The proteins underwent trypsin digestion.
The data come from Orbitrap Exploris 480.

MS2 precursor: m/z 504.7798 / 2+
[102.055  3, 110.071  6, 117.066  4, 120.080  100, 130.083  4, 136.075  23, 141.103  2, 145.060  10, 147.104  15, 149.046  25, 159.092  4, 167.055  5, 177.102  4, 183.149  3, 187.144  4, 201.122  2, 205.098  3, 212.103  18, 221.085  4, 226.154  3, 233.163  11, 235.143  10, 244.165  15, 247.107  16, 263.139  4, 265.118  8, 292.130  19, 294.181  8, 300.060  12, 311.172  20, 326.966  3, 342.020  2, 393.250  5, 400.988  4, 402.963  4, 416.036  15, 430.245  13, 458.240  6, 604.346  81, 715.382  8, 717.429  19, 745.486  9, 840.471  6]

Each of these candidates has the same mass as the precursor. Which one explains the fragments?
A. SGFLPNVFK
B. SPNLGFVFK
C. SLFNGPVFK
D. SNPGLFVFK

Option A: SGFLPNVFK. The b and y ions that match come to 7 for A, 3 for B, 4 for C and 3 for D.

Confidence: secure
Assignments:
- 117.07: a2
- 120.08: Imm-F
- 145.06: b2
- 177.10: int. GF-CO
- 205.10: int. GF
- 212.10: int. PN
- 292.13: b3
- 294.18: y2
- 311.17: int. PNV
- 393.25: y3
- 458.24: int. PNVF
- 604.35: y5
- 715.38: b7
- 717.43: y6